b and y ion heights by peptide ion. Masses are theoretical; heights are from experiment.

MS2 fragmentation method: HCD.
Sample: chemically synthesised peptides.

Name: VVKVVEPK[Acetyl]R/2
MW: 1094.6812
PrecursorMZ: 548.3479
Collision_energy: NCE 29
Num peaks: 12
175.119 11 y1+
199.144 26 b2+
327.239 23 b3+
426.307 53 b4+
442.277 44 y3+
449.279 59 y7++
498.814 4 y8++
525.376 8 b5+
571.320 33 y4+
670.388 100 y5+
769.457 62 y6+
897.552 17 y7+

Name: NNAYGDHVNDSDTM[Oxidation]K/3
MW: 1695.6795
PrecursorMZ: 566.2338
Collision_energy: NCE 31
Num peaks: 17
147.113 20 y1+
229.093 64 b2+
294.148 5 y2+
300.130 35 b3+
395.196 25 y3+
510.223 7 y4+
531.730 20 y9++
589.243 9 y10++
597.255 19 y5+
617.754 100 y11++
699.286 95 y12++
712.282 9 y6+
734.804 70 y13++
791.826 9 y14++
826.325 37 y7+
925.393 19 y8+
1234.500 4 y11+

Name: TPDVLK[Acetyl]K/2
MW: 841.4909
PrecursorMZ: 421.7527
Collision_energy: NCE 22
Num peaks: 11
147.113 4 y1+
199.108 12 b2+
314.135 4 b3+
317.218 4 y2+
371.229 100 y6++
430.302 11 y3+
526.287 1 b5+
529.371 7 y4+
644.398 31 y5+
696.393 2 b6+
741.451 12 y6+

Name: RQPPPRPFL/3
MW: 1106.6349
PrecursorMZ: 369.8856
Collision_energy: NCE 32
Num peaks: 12
132.102 23 y1+
240.140 4 b4++
279.170 2 y2+
285.167 100 b2+
366.717 9 b6++
376.223 6 y3+
382.220 5 b3+
415.243 5 b7++
488.777 5 b8++
532.324 3 y4+
629.377 47 y5+
726.430 9 y6+

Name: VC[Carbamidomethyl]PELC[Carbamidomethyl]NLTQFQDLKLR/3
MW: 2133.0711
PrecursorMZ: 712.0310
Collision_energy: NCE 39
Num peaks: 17
175.119 62 y1+
260.106 53 b2+
265.195 3 y4++
288.203 29 y2+
416.298 31 y3+
529.382 100 y4+
574.825 3 y9++
644.409 44 y5+
768.404 5 y12++
772.468 51 y6+
919.536 84 y7+
1047.595 49 y8+
1148.642 90 y9+
1261.726 23 y10+
1375.769 25 y11+
1535.800 20 y12+
1648.884 7 y13+

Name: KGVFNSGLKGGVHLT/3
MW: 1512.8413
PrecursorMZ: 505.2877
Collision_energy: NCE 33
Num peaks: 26
120.066 19 y1+
186.124 11 b2+
233.150 49 y2+
285.192 15 b3+
356.211 11 y7++
370.208 21 y3+
432.261 11 b4+
466.272 11 b9++
484.780 2 y10++
494.782 2 b10++
523.293 9 b11++
526.298 2 y5+
541.801 9 y11++
546.303 4 b5+
572.827 51 b12++
583.320 23 y6+
615.336 17 y12++
633.336 19 b6+
641.357 100 b13++
664.870 4 y13++
690.357 9 b7+
693.380 23 y14++
711.415 9 y7+
803.441 19 b8+
881.520 4 y9+
968.552 4 y10+

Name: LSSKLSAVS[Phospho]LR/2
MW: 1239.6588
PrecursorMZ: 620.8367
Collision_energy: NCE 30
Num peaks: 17
175.119 32 y1+
201.123 33 b2+
288.203 72 y2+
416.250 57 b4+
455.201 18 y3+
477.263 14 y8++
520.779 33 y9++
529.334 100 b5+
564.295 27 y10++
616.366 29 b6+
625.307 25 y5+
687.404 13 b7+
712.339 78 y6+
786.472 15 b8+
825.423 56 y7+
953.518 13 y8+
1040.550 13 y9+

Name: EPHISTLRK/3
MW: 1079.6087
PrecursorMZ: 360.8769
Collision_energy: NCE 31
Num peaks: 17
147.113 14 y1+
208.653 7 y3++
227.103 1 b2+
259.176 11 y4++
302.692 21 y5++
303.214 44 y2+
359.235 12 y6++
364.162 6 b3+
416.298 92 y3+
427.764 38 y7++
467.759 15 b8++
476.290 54 y8++
517.346 51 y4+
564.278 1 b5+
604.378 100 y5+
717.462 28 y6+
854.521 1 y7+

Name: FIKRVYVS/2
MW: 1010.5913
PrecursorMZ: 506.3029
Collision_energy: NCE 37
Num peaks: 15
106.050 9 y1+
205.118 7 y2+
261.160 6 b2+
273.182 3 b4++
322.716 2 b5++
376.227 2 y6++
404.247 5 b6++
432.769 4 y7++
545.356 16 b4+
623.351 14 y5+
644.424 10 b5+
751.446 100 y6+
807.488 30 b6+
864.530 24 y7+
906.556 3 b7+